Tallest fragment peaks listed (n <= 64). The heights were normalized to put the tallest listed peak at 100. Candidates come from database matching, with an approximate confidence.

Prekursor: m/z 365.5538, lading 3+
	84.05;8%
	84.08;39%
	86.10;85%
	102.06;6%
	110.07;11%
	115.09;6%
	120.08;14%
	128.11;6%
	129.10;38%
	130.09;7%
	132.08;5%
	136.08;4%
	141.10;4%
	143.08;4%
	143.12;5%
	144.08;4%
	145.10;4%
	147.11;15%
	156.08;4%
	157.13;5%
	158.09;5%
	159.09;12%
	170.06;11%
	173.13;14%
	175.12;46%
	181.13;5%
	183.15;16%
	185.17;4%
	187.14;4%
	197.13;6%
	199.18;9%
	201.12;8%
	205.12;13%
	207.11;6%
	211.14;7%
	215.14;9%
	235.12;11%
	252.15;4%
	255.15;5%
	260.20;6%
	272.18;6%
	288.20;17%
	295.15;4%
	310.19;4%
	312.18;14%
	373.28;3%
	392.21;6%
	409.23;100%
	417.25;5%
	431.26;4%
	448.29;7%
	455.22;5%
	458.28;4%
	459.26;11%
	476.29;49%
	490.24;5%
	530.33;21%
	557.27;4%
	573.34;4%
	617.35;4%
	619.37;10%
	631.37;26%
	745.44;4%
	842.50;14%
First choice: KLSFPLPHR
Match confidence: confident
Molecular formula: C52H83N15O11 | Precursor mass error: -0.1 ppm | Intensity explained: 60% | Bonds covered: 5 of 8 | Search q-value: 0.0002 | Species: Sordaria macrospora | Precursor neutral mass: 1093.640 Da | Order not fixed by the main ion series: K1-F4
What each peak is: 84.08 = immonium K-NH3; 86.10 = immonium L/I; 110.07 = immonium H; 120.08 = immonium F; 158.09 = y1-NH3; 173.13 = int. LS-CO; 175.12 = y1; 183.15 = int. PL-CO; 201.12 = int. LS; 205.12 = y3++; 211.14 = int. PL; 235.12 = int. PH; 295.15 = y2-NH3; 310.19 = y5++; 312.18 = y2; 392.21 = y3-NH3; 409.23 = y3; 448.29 = a4; 458.28 = b4-H2O; 459.26 = b4-NH3; 476.29 = b4; 573.34 = b5; 619.37 = y5

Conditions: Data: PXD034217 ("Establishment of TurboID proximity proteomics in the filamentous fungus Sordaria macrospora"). The specimen is from Sordaria macrospora. The sample: material: mycelium; medium: Sordaria Westergaard's medium with 50 nM biotin and 40 mg/L arginine; time: 4 days growth; treatment: biotin boost 10 µM, 30 min; extract: biotin affinity purification (Strep-Tactin). Digestion was done with trypsin. These spectra were measured on Q Exactive HF. Multiply charged fragments may be listed at their singly charged m/z, since the data were charge-deconvoluted.